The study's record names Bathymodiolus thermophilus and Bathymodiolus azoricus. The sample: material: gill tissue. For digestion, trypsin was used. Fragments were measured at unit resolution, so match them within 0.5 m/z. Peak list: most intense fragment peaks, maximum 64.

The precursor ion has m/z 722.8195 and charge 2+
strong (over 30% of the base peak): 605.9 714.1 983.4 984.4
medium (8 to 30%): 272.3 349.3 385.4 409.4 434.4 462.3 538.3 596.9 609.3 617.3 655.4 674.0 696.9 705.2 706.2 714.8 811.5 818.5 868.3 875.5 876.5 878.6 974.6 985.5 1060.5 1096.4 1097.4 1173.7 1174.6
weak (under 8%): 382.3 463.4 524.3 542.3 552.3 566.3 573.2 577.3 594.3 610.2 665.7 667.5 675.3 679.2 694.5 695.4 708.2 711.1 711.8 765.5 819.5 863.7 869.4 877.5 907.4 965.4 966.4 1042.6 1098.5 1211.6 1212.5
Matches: {"SFDINGSDAEFSR": 0.99}
Calculated monoisotopic mass: 1443.6266 Da; Precursor mass error: -1.5 ppm; Matched intensity: 28%; Bonds covered: 6 of 12; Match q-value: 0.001; Precursor neutral mass: 1443.624 Da
Annotation: 409.4 y3, 538.3 y4, 609.3 y5, 811.5 y7, 868.3 y8, 605.9 y11++, 577.3 b5, 907.4 b9, 965.4 y9-NH3, 596.9 y11-H2O++, 617.3 b6-NH3, 714.1 parent-H2O++, 610.2 y5 isotope, 869.4 y8 isotope